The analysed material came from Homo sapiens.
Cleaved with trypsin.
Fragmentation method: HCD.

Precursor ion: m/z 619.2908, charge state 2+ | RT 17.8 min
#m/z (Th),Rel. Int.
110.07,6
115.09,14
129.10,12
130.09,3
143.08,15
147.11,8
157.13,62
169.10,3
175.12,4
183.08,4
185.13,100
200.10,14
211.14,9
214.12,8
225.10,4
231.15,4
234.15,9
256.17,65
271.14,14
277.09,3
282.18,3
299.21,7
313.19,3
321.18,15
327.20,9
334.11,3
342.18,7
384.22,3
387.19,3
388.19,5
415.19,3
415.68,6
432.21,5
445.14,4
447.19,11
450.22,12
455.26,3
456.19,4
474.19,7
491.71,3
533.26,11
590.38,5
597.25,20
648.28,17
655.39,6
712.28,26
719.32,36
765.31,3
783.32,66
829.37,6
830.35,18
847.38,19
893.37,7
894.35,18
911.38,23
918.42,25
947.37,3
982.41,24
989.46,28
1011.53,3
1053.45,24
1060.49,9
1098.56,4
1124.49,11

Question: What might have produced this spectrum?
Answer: LAAAQADM[+15.9949]ESSK (confidence 0.99)

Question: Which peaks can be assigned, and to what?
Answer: 147.11 (y1), 234.15 (y2), 321.18 (y3), 450.22 (y4), 597.25 (y5), 712.28 (y6), 783.32 (y7), 911.38 (y8), 456.19 (y8^2), 982.41 (y9), 491.71 (y9^2), 1053.45 (y10), 1124.49 (y11), 185.13 (b2), 256.17 (b3), 327.20 (b4), 455.26 (b5), 129.10 (y1-18), 130.09 (y1-17), 432.21 (y4-18), 533.26 (y5-64), 648.28 (y6-64), 719.32 (y7-64), 765.31 (y7-18), 847.38 (y8-64), 893.37 (y8-18), 894.35 (y8-17), 447.19 (y8-18^2), 918.42 (y9-64), 989.46 (y10-64), 1060.49 (y11-64), 157.13 (a2), 299.21 (a4), 115.09 (int(AA-28)), 143.08 (int(AA)), 200.10 (int(AQ)), 214.12 (int(AAA)), 271.14 (int(AAQ)), 277.09 (int(M[+15.9949]E)), 334.11 (int(ADM[+15.9949])), 342.18 (int(AAAQ))

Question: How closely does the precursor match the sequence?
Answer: Theory gives m/z 619.2901; the error is then +1.2 ppm.